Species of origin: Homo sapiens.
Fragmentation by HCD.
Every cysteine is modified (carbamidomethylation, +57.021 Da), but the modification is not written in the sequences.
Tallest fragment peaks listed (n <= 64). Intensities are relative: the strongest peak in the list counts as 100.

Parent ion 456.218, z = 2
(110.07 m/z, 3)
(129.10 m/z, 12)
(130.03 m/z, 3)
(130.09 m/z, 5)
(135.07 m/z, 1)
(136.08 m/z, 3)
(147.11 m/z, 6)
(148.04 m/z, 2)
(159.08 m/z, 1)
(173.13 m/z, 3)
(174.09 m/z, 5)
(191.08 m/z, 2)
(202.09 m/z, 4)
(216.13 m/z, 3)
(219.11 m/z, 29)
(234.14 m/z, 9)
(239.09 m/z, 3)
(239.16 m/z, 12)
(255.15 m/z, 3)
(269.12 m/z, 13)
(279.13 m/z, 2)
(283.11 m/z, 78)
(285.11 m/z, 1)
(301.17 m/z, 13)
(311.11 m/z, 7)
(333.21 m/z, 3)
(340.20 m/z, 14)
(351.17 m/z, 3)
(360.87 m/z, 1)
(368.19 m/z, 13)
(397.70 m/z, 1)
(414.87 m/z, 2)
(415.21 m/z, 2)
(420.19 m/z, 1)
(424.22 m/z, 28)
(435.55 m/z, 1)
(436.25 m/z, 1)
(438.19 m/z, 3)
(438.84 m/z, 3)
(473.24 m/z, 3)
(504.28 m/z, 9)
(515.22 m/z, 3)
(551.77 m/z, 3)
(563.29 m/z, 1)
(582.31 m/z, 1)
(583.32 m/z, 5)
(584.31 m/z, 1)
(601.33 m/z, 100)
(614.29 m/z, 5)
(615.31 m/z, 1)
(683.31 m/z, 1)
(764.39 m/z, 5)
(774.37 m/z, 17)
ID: M[Oxidation]YPGNVSK
Est. probability: 0.99
Mods: oxidation on M1
Molecular formula: C39H62N10O13S
Calculated mass: 910.4219 Da
Intensity explained: 70%
Bond coverage: 6 of 7
Species: Homo sapiens
Order not shown by the fragments: G4-N5
Peak identities:
129.10,y1-18
130.09,y1-17
136.08,Imm-Y
147.11,y1
216.13,y2-18
234.14,y2
269.12,internal PGN
283.11,a2
301.17,y6^2+
311.11,b2
333.21,y3
368.19,internal PGNV
424.22,p-64^2+
504.28,y5
515.22,b5-64
583.32,y6-18
601.33,y6
614.29,b6-64
764.39,y7